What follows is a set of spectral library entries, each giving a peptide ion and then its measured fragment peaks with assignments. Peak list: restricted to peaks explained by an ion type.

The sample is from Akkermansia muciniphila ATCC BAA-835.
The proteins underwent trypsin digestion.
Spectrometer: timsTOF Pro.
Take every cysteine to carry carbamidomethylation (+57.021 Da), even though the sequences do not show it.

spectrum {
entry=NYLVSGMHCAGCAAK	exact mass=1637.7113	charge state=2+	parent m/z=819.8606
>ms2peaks
    '1638.71': 100 [precursor]
    '1149.46': 1 [y11]
    '1062.43': 1 [y10]
    '874.36': 5 [y8]
    '737.31': 2 [y7]
    '681.31': 5 [y13²⁺]
    '577.27': 2 [y6]
    '490.26': 3 [b4]
    '391.20': 14 [b3]
    '363.21': 1 [a3]
    '278.11': 4 [b2]
    '250.12': 3 [a2]
}
How sure: firm